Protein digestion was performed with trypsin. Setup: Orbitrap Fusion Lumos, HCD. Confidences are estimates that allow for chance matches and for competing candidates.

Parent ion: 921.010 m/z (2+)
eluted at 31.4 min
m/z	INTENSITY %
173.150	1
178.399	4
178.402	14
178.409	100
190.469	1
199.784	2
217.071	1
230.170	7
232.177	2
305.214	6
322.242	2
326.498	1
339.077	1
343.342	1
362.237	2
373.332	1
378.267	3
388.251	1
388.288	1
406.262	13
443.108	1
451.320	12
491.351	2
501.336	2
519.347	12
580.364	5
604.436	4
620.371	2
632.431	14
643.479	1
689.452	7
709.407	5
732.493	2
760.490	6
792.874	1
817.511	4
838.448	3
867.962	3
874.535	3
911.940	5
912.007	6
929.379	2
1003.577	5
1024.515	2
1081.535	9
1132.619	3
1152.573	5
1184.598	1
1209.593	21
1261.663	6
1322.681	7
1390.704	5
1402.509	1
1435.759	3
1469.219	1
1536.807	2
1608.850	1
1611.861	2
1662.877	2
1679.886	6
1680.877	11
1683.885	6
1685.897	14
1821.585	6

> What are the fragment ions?
305.214: whole tag
378.267: a1
406.262: b1
451.320: y1
491.351: a2
501.336: b2-H2O
519.347: b2
580.364: y2
604.436: a3
632.431: b3
689.452: b4
709.407: y3
732.493: a5
760.490: b5
817.511: b6
838.448: y4
874.535: b7
912.007: p-H2O^2+
1003.577: b8
1024.515: y6
1081.535: y7
1132.619: b9
1152.573: y8
1209.593: y9
1261.663: b10
1322.681: y10
1390.704: b11
1435.759: y11

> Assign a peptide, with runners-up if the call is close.
(+304.21)-TLLGAGGEEEEK(+304.21)
Probability: 99%